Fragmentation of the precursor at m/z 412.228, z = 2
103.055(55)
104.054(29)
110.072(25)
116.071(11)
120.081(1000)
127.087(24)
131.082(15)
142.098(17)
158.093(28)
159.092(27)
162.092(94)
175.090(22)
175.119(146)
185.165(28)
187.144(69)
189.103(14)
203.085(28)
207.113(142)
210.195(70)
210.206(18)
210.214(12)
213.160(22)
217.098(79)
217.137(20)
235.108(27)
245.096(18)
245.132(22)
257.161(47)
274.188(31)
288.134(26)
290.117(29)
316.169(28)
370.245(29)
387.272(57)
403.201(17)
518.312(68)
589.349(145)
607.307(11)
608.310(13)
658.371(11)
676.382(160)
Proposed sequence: FSAMLVR
Assignment confidence: confident, 99%
PTMs: none | Chemical formula: C37H62N10O9S | Cleavages seen: 6 of 6 | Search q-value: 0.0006
Peak annotations: 104.054 = imm(M), 120.081 = imm(F), 158.093 = y_1-NH3, 175.090 = internal AM-CO, 175.119 = y_1, 185.165 = internal LV-CO, 203.085 = internal AM, 207.113 = a_2, 213.160 = internal LV, 217.098 = b_2-H2O, 217.137 = internal ML-CO, 235.108 = b_2, 245.132 = internal ML, 257.161 = y_2-NH3, 274.188 = y_2, 288.134 = b_3-H2O, 290.117 = internal SAM, 316.169 = internal AML, 370.245 = y_3-NH3, 387.272 = y_3, 403.201 = internal SAML, 518.312 = y_4, 589.349 = y_5, 658.371 = y_6-H2O, 676.382 = y_6

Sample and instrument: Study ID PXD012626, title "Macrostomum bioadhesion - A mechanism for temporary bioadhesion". The analysed material came from Macrostomum lignano. Conditions of this sample: strain: DV1. The protein sample was treated with trypsin for digestion. MS/MS on Q Exactive, fragmentation by HCD.